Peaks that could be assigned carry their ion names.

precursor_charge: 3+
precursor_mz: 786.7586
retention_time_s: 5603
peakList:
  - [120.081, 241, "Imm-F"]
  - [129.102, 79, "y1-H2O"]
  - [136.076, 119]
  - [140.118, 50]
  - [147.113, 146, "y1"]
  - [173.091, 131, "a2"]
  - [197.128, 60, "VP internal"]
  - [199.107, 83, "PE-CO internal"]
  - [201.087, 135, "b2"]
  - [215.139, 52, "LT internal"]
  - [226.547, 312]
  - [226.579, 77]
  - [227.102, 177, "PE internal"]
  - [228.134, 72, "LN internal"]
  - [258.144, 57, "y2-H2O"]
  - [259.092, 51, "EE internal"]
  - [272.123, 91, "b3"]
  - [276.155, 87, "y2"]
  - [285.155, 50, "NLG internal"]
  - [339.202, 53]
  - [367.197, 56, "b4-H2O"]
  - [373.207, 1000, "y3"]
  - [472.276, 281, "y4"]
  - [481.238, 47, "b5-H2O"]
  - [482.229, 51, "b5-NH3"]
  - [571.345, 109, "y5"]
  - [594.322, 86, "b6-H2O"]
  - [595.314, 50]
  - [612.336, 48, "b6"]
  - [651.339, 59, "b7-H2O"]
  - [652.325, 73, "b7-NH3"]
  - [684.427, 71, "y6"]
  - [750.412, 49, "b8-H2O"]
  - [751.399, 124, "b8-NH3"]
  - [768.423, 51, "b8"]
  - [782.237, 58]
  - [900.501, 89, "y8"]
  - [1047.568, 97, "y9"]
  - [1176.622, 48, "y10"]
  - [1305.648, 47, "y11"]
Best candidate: EAALNLGVLTAEEFDTLVVPEK, probable
Monoisotopic mass: 2357.2366 Da
Precursor error: +7.4 ppm
Explained intensity: 84%
Backbone bonds with an ion: 14 of 21

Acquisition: The sample is from Arabidopsis thaliana. The protease used was trypsin. Data were collected with HCD fragmentation on Orbitrap Exploris 480.